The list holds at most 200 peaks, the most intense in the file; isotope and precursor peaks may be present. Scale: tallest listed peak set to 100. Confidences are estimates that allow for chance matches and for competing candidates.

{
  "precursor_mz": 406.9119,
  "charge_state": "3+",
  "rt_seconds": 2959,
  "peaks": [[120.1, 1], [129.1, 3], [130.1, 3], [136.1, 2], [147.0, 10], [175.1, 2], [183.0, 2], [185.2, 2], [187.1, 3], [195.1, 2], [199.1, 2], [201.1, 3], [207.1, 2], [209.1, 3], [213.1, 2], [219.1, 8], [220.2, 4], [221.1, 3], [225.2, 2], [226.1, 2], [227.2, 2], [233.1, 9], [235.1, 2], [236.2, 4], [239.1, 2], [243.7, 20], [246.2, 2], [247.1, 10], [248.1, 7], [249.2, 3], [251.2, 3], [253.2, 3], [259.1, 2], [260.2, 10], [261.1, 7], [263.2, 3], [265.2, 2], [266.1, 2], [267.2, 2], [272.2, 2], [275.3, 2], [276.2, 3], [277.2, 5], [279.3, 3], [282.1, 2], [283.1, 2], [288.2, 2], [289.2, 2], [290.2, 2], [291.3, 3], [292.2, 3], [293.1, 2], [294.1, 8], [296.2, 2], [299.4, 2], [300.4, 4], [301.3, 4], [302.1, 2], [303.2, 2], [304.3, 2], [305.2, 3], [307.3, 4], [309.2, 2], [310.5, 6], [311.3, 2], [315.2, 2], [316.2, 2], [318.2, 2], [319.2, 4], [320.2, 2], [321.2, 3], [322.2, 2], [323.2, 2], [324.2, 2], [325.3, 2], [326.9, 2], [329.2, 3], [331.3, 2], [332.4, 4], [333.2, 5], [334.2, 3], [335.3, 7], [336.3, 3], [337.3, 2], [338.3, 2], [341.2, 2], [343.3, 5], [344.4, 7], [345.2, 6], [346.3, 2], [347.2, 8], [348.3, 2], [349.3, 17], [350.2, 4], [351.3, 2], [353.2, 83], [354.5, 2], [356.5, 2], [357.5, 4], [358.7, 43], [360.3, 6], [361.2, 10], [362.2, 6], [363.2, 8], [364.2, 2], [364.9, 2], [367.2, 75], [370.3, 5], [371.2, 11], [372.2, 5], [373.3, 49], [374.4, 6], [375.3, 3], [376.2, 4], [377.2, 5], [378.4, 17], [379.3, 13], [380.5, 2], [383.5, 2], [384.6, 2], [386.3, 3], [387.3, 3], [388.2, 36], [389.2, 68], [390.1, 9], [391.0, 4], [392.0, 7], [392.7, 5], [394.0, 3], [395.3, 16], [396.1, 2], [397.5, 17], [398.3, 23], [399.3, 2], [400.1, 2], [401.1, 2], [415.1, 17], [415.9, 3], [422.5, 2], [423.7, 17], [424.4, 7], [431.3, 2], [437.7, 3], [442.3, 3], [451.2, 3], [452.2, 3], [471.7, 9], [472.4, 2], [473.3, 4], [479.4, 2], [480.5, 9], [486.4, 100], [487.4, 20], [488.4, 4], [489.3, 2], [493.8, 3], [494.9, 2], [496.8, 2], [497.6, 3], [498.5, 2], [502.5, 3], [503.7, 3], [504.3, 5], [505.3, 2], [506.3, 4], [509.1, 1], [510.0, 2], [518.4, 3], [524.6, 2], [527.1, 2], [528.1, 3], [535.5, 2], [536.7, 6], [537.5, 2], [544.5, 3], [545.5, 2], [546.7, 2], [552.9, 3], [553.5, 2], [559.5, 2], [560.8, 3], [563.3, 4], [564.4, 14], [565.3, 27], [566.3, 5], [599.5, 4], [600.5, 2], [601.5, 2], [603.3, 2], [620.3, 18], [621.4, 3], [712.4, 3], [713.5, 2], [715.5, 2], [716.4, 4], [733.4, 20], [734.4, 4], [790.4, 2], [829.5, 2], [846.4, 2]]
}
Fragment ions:
ion	m/z
y1 +K	147.0
y2 +I	260.2
y3 +I	373.3
y4 +L	486.4
y4^2	243.7
y5 +I	599.5
b4	506.3
b5 +N	620.3
b6 +I	733.4
b6^2	367.2
b7^2 +L	423.7
b8^2 +I	480.5
a3	363.2
y3+i	374.4
y4+i	487.4
b5+i	621.4
b6+i	734.4
Leading candidate: SRFDNILIIK
Est. probability: 0.99
Runners-up: none found
Precursor mass error: +0.5 ppm
Share of listed intensity explained: 29%
Backbone bonds with an ion: 6 of 9
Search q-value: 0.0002
Neutral mass: 1217.714 Da
Residues whose order the peaks leave open: S1-D4

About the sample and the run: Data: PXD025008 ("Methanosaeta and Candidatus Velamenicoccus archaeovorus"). Sample details: run type: fraction series; organism: Methanosaeta and Candidatus Velamenicoccus archaeovorus (enrichment culture); material: cells; medium: methanogenic medium with limonene as carbon source; extract: 10 000 S pellet (10kS cells); fraction: gel slice 04. The enzyme used for digestion was trypsin. Instrument used: LTQ Orbitrap Velos. Fragmentation used: CID. Low-resolution MS/MS; allow 0.5 m/z on fragment masses.